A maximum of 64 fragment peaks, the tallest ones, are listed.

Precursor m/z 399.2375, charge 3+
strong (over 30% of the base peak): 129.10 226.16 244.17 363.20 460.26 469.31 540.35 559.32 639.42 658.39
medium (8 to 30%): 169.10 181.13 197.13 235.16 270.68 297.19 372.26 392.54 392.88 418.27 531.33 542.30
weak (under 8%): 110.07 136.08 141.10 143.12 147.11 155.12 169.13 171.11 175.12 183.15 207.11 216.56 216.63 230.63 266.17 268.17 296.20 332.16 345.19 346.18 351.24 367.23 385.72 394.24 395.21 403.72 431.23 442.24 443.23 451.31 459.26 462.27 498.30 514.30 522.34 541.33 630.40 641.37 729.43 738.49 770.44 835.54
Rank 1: LSPKPC(cam)KIPR
Est. probability: 0.80
Neutral mass: 1194.691 Da
Peak assignments:
y1	175.12
y6^2	385.72
y8^2	498.30
y6	770.44

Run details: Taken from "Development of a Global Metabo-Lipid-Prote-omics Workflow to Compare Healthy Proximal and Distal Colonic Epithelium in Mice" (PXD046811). The sample derives from Mus musculus. Sample details: genotype: wild type; health: healthy. Digestion enzyme: trypsin. The instrument in this experiment was Q Exactive HF-X; ions were fragmented by HCD.